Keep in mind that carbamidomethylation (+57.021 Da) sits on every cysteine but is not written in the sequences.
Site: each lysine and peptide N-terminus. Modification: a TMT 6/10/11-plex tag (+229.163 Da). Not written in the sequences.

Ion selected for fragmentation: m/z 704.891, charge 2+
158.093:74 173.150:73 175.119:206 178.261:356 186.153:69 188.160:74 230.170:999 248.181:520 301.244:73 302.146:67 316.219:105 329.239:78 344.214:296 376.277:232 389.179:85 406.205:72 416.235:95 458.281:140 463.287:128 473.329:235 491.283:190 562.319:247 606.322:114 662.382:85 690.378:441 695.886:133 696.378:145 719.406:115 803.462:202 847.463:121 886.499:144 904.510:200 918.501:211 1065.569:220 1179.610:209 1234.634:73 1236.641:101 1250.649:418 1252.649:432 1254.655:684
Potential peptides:
* NFAQLTVSGSR (confidence 99%)
Elemental formula: C58[13C]4H102N17[15N]O19
Explained intensity: 54%
Bond coverage: 8 of 10
Stretches of unproven order: S8-S10
Assignments: y(1)-17 158.09, y(1) 175.12, cleaved tag 230.17, y(3)-17 302.15, a(1) 316.22, b(1) 344.21, y(4)-17 389.18, y(4) 406.21, a(2) 463.29, b(2) 491.28, b(3) 562.32, y(6) 606.32, a(4) 662.38, b(4) 690.38, precursor-18^2 695.89, precursor-17^2 696.38, y(7) 719.41, b(5) 803.46, y(8) 847.46, b(6)-18 886.50, b(6) 904.51, y(9) 918.50, y(10) 1065.57

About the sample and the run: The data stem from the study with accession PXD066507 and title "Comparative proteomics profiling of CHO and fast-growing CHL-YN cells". Species: Cricetulus griseus. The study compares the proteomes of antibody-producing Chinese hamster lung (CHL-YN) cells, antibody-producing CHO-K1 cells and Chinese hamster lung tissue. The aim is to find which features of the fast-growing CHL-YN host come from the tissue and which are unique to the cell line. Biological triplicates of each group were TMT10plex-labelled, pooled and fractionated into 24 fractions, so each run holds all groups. Conditions of this sample: tmt channels: CHO-K1-IgG cells, CHL-YN-IgG cells, lung tissue (triplicates); fraction: 12. Proteins were digested with trypsin. MS instrument: Orbitrap Fusion Lumos | fragmentation: HCD.